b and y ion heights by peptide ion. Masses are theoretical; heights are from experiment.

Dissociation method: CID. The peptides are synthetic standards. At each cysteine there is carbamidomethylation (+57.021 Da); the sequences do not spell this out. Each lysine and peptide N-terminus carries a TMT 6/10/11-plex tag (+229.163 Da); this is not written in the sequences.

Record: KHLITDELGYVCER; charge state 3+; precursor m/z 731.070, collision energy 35
362.747	26	b2²⁺
419.289	47	b3²⁺
475.831	32	b4²⁺
526.355	11	b5²⁺
563.261	5	y4
583.869	100	b6²⁺
587.428	21	b1
648.390	47	b7²⁺
677.819	16	y11²⁺
704.932	32	b8²⁺
724.487	5	b2
733.443	5	b9²⁺
783.345	37	y6
814.974	21	b10²⁺
864.508	11	b11²⁺
896.429	21	y7
944.524	11	b12²⁺
1009.045	26	b13²⁺
1025.472	26	y8
1140.499	11	y9
1241.547	21	y10
1354.631	11	y11

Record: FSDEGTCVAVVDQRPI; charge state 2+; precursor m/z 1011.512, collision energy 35
377.239	7	b1
385.256	2	y3
464.271	6	b2
513.314	100	y4
579.298	57	b3
628.341	6	y5
629.335	5	y11²⁺
708.340	19	b4
727.410	10	y6
765.362	4	b5
823.396	2	y15²⁺
826.478	8	y7
866.409	8	b6
897.515	56	y8
996.584	3	y9
1026.440	7	b7
1125.508	11	b8
1156.614	3	y10
1196.546	13	b9
1257.662	2	y11
1295.614	14	b10
1314.683	8	y12
1394.682	7	b11
1443.726	13	y13
1509.709	39	b12
1645.785	2	y15
1793.869	2	b14

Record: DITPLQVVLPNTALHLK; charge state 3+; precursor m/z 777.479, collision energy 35
313.713	9	y3²⁺
345.197	9	b1
376.276	76	y1
405.774	3	y5²⁺
456.297	12	y6²⁺
458.281	30	b2
489.360	45	y2
513.319	6	y7²⁺
559.329	67	b3
561.845	55	y8²⁺
618.387	33	y9²⁺
626.419	42	y3
656.382	6	b4
667.922	15	y10²⁺
717.456	12	y11²⁺
739.503	27	y4
769.466	18	b5
781.485	3	y12²⁺
810.540	12	y5
886.553	24	y14²⁺
897.524	36	b6
911.588	18	y6
921.538	27	b15²⁺
937.077	21	y15²⁺
978.080	39	b16²⁺
993.619	24	y16²⁺
996.593	21	b7
1025.630	6	y7
1095.661	24	b8
1122.683	100	y8
1208.745	52	b9
1235.767	12	y9
1334.836	6	y10
1705.010	6	b14

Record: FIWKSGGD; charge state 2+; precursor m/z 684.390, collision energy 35
248.088	3	y3
377.239	70	b1
490.323	54	b2
496.274	2	y7²⁺
517.334	93	b4²⁺
560.850	44	b5²⁺
589.360	27	b6²⁺
617.871	100	b7²⁺
692.378	32	y5
878.457	97	y6
991.541	71	y7
1033.660	1	b4
1120.692	3	b5

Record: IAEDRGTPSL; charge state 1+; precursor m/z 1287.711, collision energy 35
414.291	6	b2
543.334	12	b3
630.357	100	y6
658.361	42	b4
745.384	61	y7
814.462	36	b5
871.484	7	b6
874.427	4	y8
945.464	11	y9
972.531	18	b7
1069.584	3	b8
1156.616	30	b9

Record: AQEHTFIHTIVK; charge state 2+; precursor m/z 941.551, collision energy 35
301.207	11	b1
376.276	58	y1
429.266	19	b2
472.245	7	b6²⁺
475.344	50	y2
528.787	5	b7²⁺
558.308	55	b3
588.428	32	y3
594.371	1	y8²⁺
597.317	7	b8²⁺
647.841	5	b9²⁺
662.901	2	y9²⁺
689.476	61	y4
695.367	52	b4
704.383	3	b10²⁺
727.422	2	y10²⁺
753.917	10	b11²⁺
791.451	7	y11²⁺
796.415	34	b5
826.535	100	y5
943.484	16	b6
1056.568	67	b7
1086.687	36	y7
1187.735	38	y8
1193.626	35	b8
1294.674	9	b9
1324.794	36	y9
1407.758	16	b10
1453.836	9	y10
1506.827	39	b11
1581.895	3	y11

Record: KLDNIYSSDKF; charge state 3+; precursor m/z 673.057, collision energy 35
294.218	3	b1²⁺
350.760	3	b2²⁺
408.273	100	b3²⁺
465.295	26	b4²⁺
521.837	39	b5²⁺
523.344	43	y2
544.795	3	y7²⁺
587.428	2	b1
601.816	2	y8²⁺
603.368	38	b6²⁺
638.371	14	y3
646.884	16	b7²⁺
659.330	4	y9²⁺
690.400	3	b8²⁺
700.512	2	b2
725.403	13	y4
747.914	57	b9²⁺
812.435	31	y5
815.539	5	b3
929.582	14	b4
975.498	25	y6
1042.666	3	b5
1088.583	3	y7
1202.625	16	y8
1205.729	2	b6

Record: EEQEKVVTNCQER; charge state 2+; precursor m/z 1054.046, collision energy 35
359.213	14	b1
432.220	4	y3
488.255	23	b2
592.251	19	y4
601.345	18	b6²⁺
616.314	28	b3
650.879	17	b7²⁺
681.872	27	y9²⁺
701.403	13	b8²⁺
706.294	18	y5
745.357	54	b4
746.393	21	y10²⁺
758.425	21	b9²⁺
807.341	87	y6
810.422	56	y11²⁺
838.440	10	b10²⁺
874.944	99	y12²⁺
902.469	18	b11²⁺
906.410	77	y7
966.990	85	b12²⁺
1005.478	100	y8
1102.615	65	b5
1201.683	64	b6
1300.751	72	b7
1362.736	63	y9
1401.799	14	b8
1491.779	12	y10
1515.842	17	b9
1619.837	21	y11
1675.873	3	b10
1748.880	12	y12
1803.931	4	b11
1932.974	41	b12

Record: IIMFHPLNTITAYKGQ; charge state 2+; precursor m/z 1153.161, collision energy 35
343.254	9	b1
456.338	24	b2
561.356	11	y3
587.379	44	b3
717.911	1	y11²⁺
724.419	12	y4
734.447	63	b4
786.441	3	y12²⁺
795.456	9	y5
859.975	2	y13²⁺
871.506	69	b5
872.987	40	b13²⁺
896.504	21	y6
925.495	2	y14²⁺
968.559	3	b6
982.037	13	y15²⁺
1009.588	8	y7
1051.615	36	b14²⁺
1080.126	10	b15²⁺
1081.643	7	b7
1110.636	12	y8
1195.686	6	b8
1224.679	9	y9
1296.734	2	b9
1337.763	7	y10
1409.818	3	b10
1434.815	100	y11
1510.865	3	b11
1571.874	22	y12
1581.902	4	b12
1718.943	8	y13
1744.966	3	b13
1849.983	6	y14
1963.067	2	y15

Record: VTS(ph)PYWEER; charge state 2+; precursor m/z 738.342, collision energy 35
304.162	14	y2
329.239	9	b1
430.286	3	b2
433.204	6	y3
597.285	1	b3
619.283	9	y4
694.337	2	b4
782.347	2	y5
857.401	7	b5
879.400	100	y6
1043.480	6	b6
1046.398	2	y7
1147.446	2	y8
1172.523	9	b7
1301.565	4	b8

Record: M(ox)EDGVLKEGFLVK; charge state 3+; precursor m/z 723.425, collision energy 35
376.276	17	y1
377.206	5	b1
475.344	13	y2
506.248	2	b2
588.428	14	y3
621.275	28	b3
624.357	8	b7²⁺
639.913	12	y7²⁺
678.297	6	b4
688.878	18	b8²⁺
696.455	32	y8²⁺
717.389	7	b9²⁺
735.497	6	y4
745.989	4	y9²⁺
774.500	100	y10²⁺
777.365	6	b5
790.923	15	b10²⁺
792.518	24	y5
832.013	15	y11²⁺
847.465	12	b11²⁺
890.449	4	b6
896.535	25	y12²⁺
897.000	6	b12²⁺
921.561	9	y6
1391.903	2	y8

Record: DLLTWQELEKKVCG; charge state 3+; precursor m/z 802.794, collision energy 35
345.197	68	b1
458.281	37	b2
525.331	63	y5²⁺
571.365	79	b3
589.852	32	y6²⁺
646.394	100	y7²⁺
672.413	74	b4
692.396	68	y4
710.915	32	y8²⁺
774.945	84	y9²⁺
857.993	32	b10²⁺
858.492	47	b5
867.984	37	y10²⁺
918.508	95	y11²⁺
975.050	42	y12²⁺
986.551	37	b6
1031.592	63	y13²⁺
1036.622	16	b11²⁺
1049.654	32	y5
1086.156	16	b12²⁺
1115.593	68	b7
1178.697	16	y6
1228.677	21	b8
1291.781	11	y7
1357.720	32	b9

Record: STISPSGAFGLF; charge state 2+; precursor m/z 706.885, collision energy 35
279.170	3	y2
336.192	7	y3
483.260	21	y4
531.334	100	b3
611.319	7	y6
618.366	65	b4
795.404	24	y8
802.451	3	b6
882.436	59	y9
930.509	34	b8
1077.578	21	b9
1134.599	24	b10